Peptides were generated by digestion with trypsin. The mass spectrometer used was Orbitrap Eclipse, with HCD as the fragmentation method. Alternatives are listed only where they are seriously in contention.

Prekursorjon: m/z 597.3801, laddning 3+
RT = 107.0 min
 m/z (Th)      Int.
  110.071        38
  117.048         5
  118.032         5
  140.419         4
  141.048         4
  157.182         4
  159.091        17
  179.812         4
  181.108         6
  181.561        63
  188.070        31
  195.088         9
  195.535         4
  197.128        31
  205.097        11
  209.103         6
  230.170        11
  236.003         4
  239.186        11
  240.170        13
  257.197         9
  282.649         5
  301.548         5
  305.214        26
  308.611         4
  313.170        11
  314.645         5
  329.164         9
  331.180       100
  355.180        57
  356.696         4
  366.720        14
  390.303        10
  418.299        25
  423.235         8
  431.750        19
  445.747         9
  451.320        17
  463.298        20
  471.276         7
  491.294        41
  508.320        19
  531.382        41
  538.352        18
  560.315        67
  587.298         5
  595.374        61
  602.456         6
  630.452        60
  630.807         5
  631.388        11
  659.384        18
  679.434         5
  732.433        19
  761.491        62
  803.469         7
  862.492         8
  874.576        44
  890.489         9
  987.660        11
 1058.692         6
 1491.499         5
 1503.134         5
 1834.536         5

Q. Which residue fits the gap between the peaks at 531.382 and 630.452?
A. The residue mass of valine (V) is 99.068, which matches the gap of 99.070.

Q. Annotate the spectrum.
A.
ion	m/z
y1	451.320
y2	538.352
y3	595.374
y4	732.433
y4^2	366.720
y5	803.469
b1	418.299
b2	531.382
b3	630.452
b4	761.491
b5	874.576
b6	987.660
b7	1058.692
a1	390.303
a3	602.456
immonium H	110.071
intact tag	305.214

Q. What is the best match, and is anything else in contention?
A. [+304.2071]-LLVMLLAHGSK[+304.2071] 99%